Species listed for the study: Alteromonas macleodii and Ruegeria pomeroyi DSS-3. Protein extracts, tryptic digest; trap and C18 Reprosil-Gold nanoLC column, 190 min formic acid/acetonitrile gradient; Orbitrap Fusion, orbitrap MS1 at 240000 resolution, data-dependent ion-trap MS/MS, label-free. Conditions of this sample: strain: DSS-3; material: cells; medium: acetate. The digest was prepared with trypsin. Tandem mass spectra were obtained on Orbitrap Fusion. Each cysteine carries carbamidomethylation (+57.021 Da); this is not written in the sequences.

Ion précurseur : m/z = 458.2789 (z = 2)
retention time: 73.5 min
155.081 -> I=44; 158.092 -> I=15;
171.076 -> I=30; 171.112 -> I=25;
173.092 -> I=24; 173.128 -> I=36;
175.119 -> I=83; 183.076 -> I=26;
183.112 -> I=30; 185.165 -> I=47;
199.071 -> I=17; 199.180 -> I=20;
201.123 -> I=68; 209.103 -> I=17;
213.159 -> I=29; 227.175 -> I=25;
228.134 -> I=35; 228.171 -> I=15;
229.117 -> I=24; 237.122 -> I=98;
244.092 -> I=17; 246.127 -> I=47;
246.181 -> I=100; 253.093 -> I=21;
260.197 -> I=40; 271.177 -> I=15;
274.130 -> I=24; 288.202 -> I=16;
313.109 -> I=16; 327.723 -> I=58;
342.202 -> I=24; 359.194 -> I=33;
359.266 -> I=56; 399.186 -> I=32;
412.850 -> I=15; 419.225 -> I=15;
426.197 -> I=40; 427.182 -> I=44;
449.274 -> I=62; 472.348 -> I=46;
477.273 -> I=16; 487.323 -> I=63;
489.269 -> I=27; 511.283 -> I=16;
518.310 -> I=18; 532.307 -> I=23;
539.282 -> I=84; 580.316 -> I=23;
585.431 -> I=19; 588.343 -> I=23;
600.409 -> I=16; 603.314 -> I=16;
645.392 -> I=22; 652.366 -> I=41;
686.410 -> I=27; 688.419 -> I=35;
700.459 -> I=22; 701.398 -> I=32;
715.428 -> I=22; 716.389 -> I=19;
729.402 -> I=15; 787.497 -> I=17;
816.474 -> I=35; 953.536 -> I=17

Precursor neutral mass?
Neutral mass: 914.543 Da; formula: (m/z − 1.00728) × 2.

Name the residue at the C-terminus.
Lysine, i.e. K.

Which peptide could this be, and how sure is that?
QSDLLIVK (high)

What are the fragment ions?
199.071: b2-NH3, 228.171: y2-H2O, 246.181: y2, 342.202: DLL internal, 359.266: y3, 426.197: b4-H2O, 427.182: b4-NH3, 449.274: parent-H2O 2+, 472.348: y4, 539.282: b5-H2O, 585.431: y5, 652.366: b6-H2O, 700.459: y6, 787.497: y7
Apparently also in the isolation window: TYGPHQGLMVIR, 3+, precursor 457.91. Ions: 175.119: y1, 288.202: y2, 518.310: y4, 688.419: y6, 816.474: y7, 953.536: y8